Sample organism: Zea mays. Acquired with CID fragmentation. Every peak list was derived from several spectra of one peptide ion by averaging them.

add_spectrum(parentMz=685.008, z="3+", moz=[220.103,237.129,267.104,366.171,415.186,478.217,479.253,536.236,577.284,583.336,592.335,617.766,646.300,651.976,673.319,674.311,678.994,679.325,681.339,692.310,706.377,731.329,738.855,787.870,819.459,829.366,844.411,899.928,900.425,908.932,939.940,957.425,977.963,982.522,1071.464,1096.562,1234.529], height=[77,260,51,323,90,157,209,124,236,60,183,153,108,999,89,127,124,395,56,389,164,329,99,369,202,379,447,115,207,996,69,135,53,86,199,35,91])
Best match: VHELLNLYNQHDVSTDR
Reliability: 99%
Also possible: none
Chemical formula: C88H137N27O30
Calculated monoisotopic mass: 2052.0025 Da
Backbone bonds with an ion: 14 of 16
Fragment annotation:
mz,ion
237.129,b2
267.104,int. HE
366.171,b3
415.186,y7(2+)
478.217,y4
479.253,b4
536.236,y9(2+)
577.284,y5
592.335,b5
617.766,y10(2+)
651.976,y16(3+)
674.311,y11(2+)
678.994,precursor-H2O(3+)
679.325,precursor-NH3(3+)
681.339,b11(2+)
692.310,y6
706.377,b6
731.329,y12(2+)
738.855,b12(2+)
787.870,y13(2+)
819.459,b7
829.366,y7
844.411,y14(2+)
899.928,y15-H2O(2+)
900.425,y15-NH3(2+)
908.932,y15(2+)
939.940,b16(2+)
957.425,y8
982.522,b8
1071.464,y9
1096.562,b9
1234.529,y10